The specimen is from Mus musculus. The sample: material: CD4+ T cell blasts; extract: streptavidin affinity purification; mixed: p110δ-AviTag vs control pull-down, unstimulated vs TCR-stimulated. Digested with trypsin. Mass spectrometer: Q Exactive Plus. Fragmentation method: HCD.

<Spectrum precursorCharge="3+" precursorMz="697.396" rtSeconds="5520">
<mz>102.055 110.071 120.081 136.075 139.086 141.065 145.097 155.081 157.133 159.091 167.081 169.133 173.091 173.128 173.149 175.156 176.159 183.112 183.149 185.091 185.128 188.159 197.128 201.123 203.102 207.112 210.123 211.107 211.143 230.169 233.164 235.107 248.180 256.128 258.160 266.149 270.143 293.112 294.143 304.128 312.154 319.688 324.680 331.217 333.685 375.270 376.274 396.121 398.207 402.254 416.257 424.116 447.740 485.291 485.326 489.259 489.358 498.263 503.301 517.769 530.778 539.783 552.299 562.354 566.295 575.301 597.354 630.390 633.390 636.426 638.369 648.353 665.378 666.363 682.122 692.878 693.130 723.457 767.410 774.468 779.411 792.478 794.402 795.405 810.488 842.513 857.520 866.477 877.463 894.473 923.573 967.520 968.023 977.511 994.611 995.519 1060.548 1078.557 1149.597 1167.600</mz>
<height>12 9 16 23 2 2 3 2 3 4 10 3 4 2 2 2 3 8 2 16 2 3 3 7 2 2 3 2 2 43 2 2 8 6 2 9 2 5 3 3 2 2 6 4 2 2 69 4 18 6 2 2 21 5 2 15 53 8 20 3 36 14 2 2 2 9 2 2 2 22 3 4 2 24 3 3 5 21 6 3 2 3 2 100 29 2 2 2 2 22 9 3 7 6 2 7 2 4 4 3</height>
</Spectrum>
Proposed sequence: [TMT6plex]-TATYEVTTALSSFLK[TMT6plex]
Chance of being right: 99%
Elemental formula: C90[13C]8H158N18[15N]2O29
Monoisotopic mass: 2089.1713 Da
From protein: Interferon-induced very large GTPase 1 (Gvin1, Q80SU7)
Residues: 672-686
Observed mass: 2089.166 Da
Identified fragments:
102.055  E immonium
120.081  F immonium
136.075  Y immonium
145.097  internal-AT-CO
155.081  internal-AT-H2O
157.133  internal-AL-CO
173.091  internal-AT
173.128  internal-VT-CO
183.112  internal-VT-H2O
185.091  internal-TT-H2O
185.128  internal-AL
201.123  internal-VT
203.102  internal-TT
207.112  internal-SF-CO
230.169  tag ion
235.107  internal-SF
293.112  internal-YE
331.217  b1
376.274  y1
402.254  b2
485.291  b3-H2O
489.358  y2
503.301  b3
636.426  y3
638.369  a4
648.353  b4-H2O
666.363  b4
723.457  y4
767.410  a5
792.478  y5-H2O
795.405  b5
810.488  y5
866.477  a6
894.473  b6
923.573  y6
967.520  a7
977.511  b7-H2O
994.611  y7
995.519  b7
1078.557  b8-H2O
1149.597  b9-H2O
1167.600  b9